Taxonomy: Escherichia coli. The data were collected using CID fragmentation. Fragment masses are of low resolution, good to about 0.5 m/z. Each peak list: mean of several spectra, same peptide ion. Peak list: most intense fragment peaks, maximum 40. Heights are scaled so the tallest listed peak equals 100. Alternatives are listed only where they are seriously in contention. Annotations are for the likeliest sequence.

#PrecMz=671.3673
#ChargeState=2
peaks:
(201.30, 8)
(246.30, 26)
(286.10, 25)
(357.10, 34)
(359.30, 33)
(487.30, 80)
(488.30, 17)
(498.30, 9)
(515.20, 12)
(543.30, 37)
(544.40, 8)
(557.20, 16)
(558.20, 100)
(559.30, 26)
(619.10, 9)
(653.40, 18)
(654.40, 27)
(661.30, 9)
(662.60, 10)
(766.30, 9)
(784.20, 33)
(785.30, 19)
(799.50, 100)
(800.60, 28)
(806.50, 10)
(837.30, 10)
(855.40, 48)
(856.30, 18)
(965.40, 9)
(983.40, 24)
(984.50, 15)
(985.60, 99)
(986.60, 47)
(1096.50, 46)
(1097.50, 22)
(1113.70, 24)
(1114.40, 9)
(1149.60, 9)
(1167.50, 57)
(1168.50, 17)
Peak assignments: {"246.30": "y2 +AR", "359.30": "y3 +L", "487.30": "y4 +Q", "558.20": "y5 +A", "799.50": "y7 +QI", "985.60": "y8 +W", "1113.70": "y10 +GA", "557.20": "y10^2", "286.10": "b3 +DLG", "357.10": "b4 +A", "543.30": "b5 +W", "784.20": "b7 +QI", "855.40": "b8 +A", "983.40": "b9 +Q", "1096.50": "b10 +L", "1167.50": "b11 +A", "766.30": "b7-H2O", "837.30": "b8-H2O", "965.40": "b9-H2O", "1149.60": "b11-H2O", "515.20": "a5", "653.40": "b6-H2O or y6-H2O", "654.40": "y6-NH3 or b6-NH3", "662.60": "prec-H2O^2", "488.30": "y4 isotope", "544.40": "b5 isotope", "559.30": "y5 isotope", "785.30": "b7 isotope", "800.60": "y7 isotope", "856.30": "b8 isotope", "984.50": "b9 isotope", "986.60": "y8 isotope", "1097.50": "b10 isotope", "1168.50": "b11 isotope"}
Peptide: DLGAWQIAQLAR [very high]
Molecular formula: C60H96N18O17 | Theoretical neutral mass: 1340.7201 Da | Share of listed intensity explained: 95% | Backbone bonds with an ion: 9 of 11 | Species: Escherichia coli | Order not fixed by the main ion series: D1-L2, Q6-I7